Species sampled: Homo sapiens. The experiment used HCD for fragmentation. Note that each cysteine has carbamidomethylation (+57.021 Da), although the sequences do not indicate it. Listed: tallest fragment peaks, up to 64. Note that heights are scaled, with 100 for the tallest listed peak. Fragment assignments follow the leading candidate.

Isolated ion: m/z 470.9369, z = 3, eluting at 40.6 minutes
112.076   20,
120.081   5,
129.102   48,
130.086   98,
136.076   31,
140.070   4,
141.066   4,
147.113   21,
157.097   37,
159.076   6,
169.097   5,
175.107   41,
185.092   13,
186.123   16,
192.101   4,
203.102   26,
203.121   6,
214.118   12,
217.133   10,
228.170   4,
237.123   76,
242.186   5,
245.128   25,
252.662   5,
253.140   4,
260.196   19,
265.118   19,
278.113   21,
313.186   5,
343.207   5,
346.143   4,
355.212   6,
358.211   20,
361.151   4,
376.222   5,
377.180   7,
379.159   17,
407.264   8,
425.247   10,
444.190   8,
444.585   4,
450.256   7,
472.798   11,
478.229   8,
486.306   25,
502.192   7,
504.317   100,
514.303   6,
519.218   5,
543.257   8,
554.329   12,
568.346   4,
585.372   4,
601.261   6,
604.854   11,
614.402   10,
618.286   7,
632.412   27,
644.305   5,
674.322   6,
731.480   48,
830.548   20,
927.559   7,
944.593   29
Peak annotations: y1+ +K 147.11; y2+ +L 260.20; y3+ +F 407.26; y4+ +P 504.32; y4++ 252.66; y5+ +K 632.41; y6+ +V 731.48; y7+ +V 830.55; y8+ +N 944.59; y8++ 472.80; y9++ +Y 554.33; y10++ +T 604.85; b2+ +TT 203.10; y1-H2O+ 129.10; y1-NH3+ 130.09; y2-H2O+ 242.19; y4-H2O+ 486.31; y8-NH3+ 927.56; b2-H2O+ 185.09; a2+ 175.11; int NV-CO 186.12; int NV 214.12; int PF-CO 217.13; int VK 228.17; int TY-CO 237.12; int PF 245.13; int TY 265.12; int YN 278.11; int NVV 313.19; int PFL 358.21; int TYN-H2O 361.15; int YNV 377.18; int TYN 379.16; int TYNV 478.23; F immonium 120.08; Y immonium 136.08
Possible peptides:
#1 TTTYNVVKPFLK (0.99)
Modifications: none
Molecular formula: C67H107N15O18
Precursor mass error: -2.1 ppm
Backbone bonds with an ion: 10 of 11
Protein's organism: Homo sapiens
Measured neutral mass: 1409.789 Da